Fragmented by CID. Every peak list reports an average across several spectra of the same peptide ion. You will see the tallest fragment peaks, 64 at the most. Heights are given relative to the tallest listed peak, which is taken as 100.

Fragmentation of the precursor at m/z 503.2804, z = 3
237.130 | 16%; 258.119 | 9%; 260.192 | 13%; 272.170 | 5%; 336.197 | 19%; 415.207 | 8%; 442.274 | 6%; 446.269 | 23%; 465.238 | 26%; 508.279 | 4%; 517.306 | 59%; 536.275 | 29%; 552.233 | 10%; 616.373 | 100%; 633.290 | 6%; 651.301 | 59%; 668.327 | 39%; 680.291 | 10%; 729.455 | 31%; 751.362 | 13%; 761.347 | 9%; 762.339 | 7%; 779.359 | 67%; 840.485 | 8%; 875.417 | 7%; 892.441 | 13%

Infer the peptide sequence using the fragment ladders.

Converting the precursor at m/z 503.2804 (3+) to neutral mass gives 1506.819 Da.

y-ion series, C-terminus onward, starting at 19.018 (water plus a proton):
y2 260.192: +241.174 = possibly K + L/I
y3 446.269: +186.077 = W
y4 517.306: +71.037 = A
y5 616.373: +99.067 = V
y6 729.455: +113.082 = L/I
The gap from the last y ion to the whole peptide (MH+) is 778.37, which corresponds to an unread stretch

b series, reading in from the N-terminus, initial value a proton (1.007):
b2 237.130: +236.123 = possibly H + V
b3 336.197: +99.067 = V
b4 465.238: +129.041 = E
b5 536.275: +71.037 = A
b6 651.301: +115.026 = D
b7 779.359: +128.058 = Q
b8 892.441: +113.082 = L/I

So far the sequence reads <gap 236.123>VEADQLVAW<gap 241.174>, with masses in place of the unread parts. L = Leu or Ile.

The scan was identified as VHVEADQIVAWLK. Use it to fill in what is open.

VH accounts for the 236.123 gap (calc. 236.127).
LK accounts for the 241.174 gap (calc. 241.179).
Total: 1506.819 Da calculated, 1506.819 Da from the precursor.

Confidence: 0.99
What each peak is: 260.192 is y2 +LK, 446.269 is y3 +W, 517.306 is y4 +A, 616.373 is y5 +V, 729.455 is y6 +I, 237.130 is b2 +VH, 336.197 is b3 +V, 465.238 is b4 +E, 536.275 is b5 +A, 651.301 is b6 +D, 779.359 is b7 +Q, 892.441 is b8 +I, 840.485 is y7-NH3, 633.290 is b6-H2O, 761.347 is b7-H2O, 875.417 is b8-NH3, 508.279 is a5, 751.362 is a7, 258.119 is int(AW), 762.339 is b7-H2O isotope